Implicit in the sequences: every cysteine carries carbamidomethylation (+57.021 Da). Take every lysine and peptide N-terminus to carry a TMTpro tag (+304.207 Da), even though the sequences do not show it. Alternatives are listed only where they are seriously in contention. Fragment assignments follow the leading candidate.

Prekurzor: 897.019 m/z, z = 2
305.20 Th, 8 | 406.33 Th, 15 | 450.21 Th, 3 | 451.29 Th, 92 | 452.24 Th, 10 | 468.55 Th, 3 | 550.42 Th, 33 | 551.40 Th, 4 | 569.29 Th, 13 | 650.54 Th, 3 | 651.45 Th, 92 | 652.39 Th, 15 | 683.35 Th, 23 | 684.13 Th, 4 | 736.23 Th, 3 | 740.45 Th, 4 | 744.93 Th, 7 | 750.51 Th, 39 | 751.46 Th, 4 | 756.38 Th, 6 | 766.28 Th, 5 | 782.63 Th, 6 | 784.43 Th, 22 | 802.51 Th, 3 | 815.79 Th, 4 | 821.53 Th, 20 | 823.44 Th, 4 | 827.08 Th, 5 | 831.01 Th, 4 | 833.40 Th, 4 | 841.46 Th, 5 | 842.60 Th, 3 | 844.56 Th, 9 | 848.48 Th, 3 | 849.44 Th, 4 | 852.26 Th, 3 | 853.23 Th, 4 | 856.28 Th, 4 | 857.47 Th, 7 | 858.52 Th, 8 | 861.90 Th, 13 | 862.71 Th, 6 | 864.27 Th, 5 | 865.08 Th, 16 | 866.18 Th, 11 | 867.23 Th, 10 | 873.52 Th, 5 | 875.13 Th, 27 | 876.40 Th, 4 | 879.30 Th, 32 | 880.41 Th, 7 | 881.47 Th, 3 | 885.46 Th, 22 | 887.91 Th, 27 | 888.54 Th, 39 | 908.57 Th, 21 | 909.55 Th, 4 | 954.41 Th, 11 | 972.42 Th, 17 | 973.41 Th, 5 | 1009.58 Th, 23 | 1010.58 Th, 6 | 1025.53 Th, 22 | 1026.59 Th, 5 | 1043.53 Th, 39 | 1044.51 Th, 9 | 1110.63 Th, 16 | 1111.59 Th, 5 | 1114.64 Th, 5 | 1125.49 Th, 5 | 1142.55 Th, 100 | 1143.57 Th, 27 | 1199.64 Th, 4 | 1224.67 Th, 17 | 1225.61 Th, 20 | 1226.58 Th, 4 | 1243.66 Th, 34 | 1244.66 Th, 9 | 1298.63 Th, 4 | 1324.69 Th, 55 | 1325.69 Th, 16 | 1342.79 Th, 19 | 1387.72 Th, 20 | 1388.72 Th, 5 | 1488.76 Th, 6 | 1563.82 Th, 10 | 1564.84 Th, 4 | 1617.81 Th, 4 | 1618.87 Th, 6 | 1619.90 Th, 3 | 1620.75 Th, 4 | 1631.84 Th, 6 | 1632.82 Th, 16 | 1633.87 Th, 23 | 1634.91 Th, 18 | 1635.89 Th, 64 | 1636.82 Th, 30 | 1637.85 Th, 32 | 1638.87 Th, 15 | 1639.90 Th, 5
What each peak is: 451.29: y1 | 550.42: y2 | 651.45: y3 | 750.51: y4 | 821.53: y5 | 908.57: y6 | 1009.58: y7 | 1110.63: y8 | 1224.67: y9 | 1387.72: y10 | 406.33: b1 | 569.29: b2 | 683.35: b3 | 784.43: b4 | 885.46: b5 | 972.42: b6 | 1043.53: b7 | 1142.55: b8 | 1243.66: b9 | 1342.79: b10 | 954.41: b6-H2O | 1025.53: b7-H2O | 1125.49: b8-NH3 | 1225.61: b9-H2O | 1324.69: b10-H2O | 756.38: a4 | 857.47: a5 | 1114.64: a8 | 887.91: parent-H2O(2+) | 452.24: y1 isotope | 652.39: y3 isotope | 751.46: y4 isotope | 909.55: y6 isotope | 973.41: b6 isotope | 1010.58: y7 isotope | 1044.51: b7 isotope | 1111.59: y8 isotope | 1143.57: b8 isotope | 1244.66: b9 isotope | 1388.72: y10 isotope
Putative peptide: TYNTTSAVTVK
Certainty: secure
Modified residues: only the fixed ones
Molecular formula: C67[13C]14H135N15[15N]4O25
Calculated mass: 1792.0228 Da
Matched intensity: 62%
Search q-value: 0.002
Protein: Large ribosomal subunit protein eL43 (RPL37A, P61513)
Protein's organism: Homo sapiens
Precursor neutral mass: 1792.023 Da
Peptide ends: one end was not made by the enzyme

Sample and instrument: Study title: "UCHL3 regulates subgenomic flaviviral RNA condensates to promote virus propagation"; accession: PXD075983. Sample organism: Homo sapiens. Experimental condition: strain: HEK293; material: streptavidin pulldown of cell lysate; extract: biotinylated proteins (BASU proximity labelling, streptavidin enrichment); mixed conditions: ZIKV sfRNA-BoxB or control RNA motif, Zika virus or mock infection. The digesting enzyme was trypsin. Note that the data were acquired on Q Exactive HF with CID fragmentation. Low-resolution MS/MS; allow 0.5 m/z on fragment masses.